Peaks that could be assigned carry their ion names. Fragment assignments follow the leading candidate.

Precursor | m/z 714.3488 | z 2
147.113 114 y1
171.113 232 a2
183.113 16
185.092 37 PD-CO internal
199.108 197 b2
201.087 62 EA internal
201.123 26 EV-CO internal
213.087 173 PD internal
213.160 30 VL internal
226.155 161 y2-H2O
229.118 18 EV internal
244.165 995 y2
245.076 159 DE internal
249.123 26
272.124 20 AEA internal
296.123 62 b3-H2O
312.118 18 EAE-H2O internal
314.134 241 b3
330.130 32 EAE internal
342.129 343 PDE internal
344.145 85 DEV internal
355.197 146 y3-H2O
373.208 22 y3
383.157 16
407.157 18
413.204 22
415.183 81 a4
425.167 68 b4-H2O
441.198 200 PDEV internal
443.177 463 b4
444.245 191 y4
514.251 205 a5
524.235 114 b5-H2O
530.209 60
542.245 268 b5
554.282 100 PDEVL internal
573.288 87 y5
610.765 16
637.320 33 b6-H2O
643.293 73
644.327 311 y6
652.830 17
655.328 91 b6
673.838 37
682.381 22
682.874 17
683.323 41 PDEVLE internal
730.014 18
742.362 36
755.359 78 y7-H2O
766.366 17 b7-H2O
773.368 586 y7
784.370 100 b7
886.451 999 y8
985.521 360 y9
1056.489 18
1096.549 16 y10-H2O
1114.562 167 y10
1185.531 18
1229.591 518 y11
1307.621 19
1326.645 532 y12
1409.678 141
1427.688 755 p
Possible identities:
1. TPDEVLEAEAEPK (high)
Mass error: +0.2 ppm
Backbone bonds with an ion: 12 of 12
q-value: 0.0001
Taxon: Mus musculus
Observed mass: 1426.683 Da
Residues the ladder does not order: none

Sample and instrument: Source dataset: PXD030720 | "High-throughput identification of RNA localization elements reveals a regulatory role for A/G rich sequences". Sample organism: Mus musculus. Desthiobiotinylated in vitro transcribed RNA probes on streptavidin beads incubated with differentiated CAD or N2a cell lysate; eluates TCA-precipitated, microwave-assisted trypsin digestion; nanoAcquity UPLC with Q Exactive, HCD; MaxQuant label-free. The sample: material: RNA pull-down eluate from differentiated neuronal cell lysate; extract: desthiobiotinylated RNA affinity purification. Cleaved with trypsin. The instrument in this experiment was Q Exactive HF. Multiply charged fragments may be listed at their singly charged m/z, since the data were charge-deconvoluted.